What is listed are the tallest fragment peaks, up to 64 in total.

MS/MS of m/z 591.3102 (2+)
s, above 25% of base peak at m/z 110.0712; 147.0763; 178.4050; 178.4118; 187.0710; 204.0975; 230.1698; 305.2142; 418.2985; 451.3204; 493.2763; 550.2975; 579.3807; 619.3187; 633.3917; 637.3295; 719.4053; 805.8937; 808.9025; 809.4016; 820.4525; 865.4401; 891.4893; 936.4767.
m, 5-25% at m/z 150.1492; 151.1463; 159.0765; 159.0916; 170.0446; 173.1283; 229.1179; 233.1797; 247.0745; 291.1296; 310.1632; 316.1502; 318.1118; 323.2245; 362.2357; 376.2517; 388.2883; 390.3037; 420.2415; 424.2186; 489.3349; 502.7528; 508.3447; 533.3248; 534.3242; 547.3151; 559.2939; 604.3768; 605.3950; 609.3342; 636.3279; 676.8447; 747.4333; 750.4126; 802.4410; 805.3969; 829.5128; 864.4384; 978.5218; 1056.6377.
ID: [TMTpro]-IWDTASGQ
Estimated probability: 99%
PTMs: a TMTpro tag on the N-terminus
Mass error: +0.8 ppm
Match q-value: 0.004
Source protein: WD repeat-containing protein 5 (WDR5, P61964)
Residues: 197-204
Organism: Homo sapiens
Stretches of unproven order: none
Fragment assignments: 147.0763 y1, 159.0916 immonium W, 187.0710 y2-NH3, 204.0975 y2, 291.1296 y3, 305.2142 tag ion, 390.3037 a1, 418.2985 b1, 604.3768 b2, 719.4053 b3, 802.4410 b4-H2O, 820.4525 b4, 891.4893 b5, 978.5218 b6

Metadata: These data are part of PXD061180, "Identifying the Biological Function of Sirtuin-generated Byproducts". Origin (species): Homo sapiens. Sample details: strain: HCT116; material: cell lysate; extract: soluble fraction after 48-58 °C heat gradient; multiplexed treatments: water control, O-acetyl-ADP-ribose, ADP-ribose, nicotinamide, NAD, AMP (1 mM each). Proteolysis: trypsin. The peptide ions were fragmented by HCD; the mass spectrometer was Orbitrap Fusion Lumos.